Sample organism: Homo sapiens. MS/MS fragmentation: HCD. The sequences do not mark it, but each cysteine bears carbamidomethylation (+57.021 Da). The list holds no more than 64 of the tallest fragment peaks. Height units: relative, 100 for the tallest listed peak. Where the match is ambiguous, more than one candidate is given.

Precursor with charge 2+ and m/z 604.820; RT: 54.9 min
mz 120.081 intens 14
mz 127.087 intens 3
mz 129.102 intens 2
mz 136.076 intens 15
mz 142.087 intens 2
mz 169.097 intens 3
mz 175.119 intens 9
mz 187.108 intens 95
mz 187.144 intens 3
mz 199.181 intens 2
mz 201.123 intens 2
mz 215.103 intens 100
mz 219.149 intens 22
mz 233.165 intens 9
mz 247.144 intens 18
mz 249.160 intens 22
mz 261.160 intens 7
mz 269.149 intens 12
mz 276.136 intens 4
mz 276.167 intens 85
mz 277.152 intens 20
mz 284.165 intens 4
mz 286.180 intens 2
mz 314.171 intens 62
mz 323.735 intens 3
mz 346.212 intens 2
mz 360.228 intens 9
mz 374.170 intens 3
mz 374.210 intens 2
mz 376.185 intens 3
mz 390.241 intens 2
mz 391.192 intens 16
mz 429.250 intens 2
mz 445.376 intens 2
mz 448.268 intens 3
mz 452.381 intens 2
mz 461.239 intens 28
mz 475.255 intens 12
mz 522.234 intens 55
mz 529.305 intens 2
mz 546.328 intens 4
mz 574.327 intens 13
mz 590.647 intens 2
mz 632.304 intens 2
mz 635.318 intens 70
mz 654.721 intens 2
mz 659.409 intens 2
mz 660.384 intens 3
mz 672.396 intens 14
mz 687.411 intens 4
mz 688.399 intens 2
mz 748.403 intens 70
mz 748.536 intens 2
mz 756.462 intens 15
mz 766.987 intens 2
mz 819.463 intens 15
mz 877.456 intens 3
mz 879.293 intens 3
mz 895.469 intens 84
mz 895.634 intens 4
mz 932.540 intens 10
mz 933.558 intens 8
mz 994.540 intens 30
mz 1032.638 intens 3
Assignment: DVVFLLMDTR
Confidence: near certain, 99%
Modified residues: none; Molecular formula: C54H89N13O16S; Calculated monoisotopic mass: 1207.6271 Da; Bonds covered: 8 of 9
Fragment annotation: y1 at 175.119, y2 at 276.167, y3 at 391.192, y4 at 522.234, y5 at 635.318, y6 at 748.403, y7 at 895.469, y8 at 994.540, b2 at 215.103, b3 at 314.171, b4 at 461.239, b5 at 574.327, b6 at 687.411, y3-NH3 at 374.170, y7-H2O at 877.456, a2 at 187.108, a3 at 286.180, a5 at 546.328, a6 at 659.409, int. VF-CO at 219.149, int. FL-CO at 233.165, int. VF at 247.144, int. FL at 261.160, int. VVF at 346.212, int. VFL at 360.228, imm. F at 120.081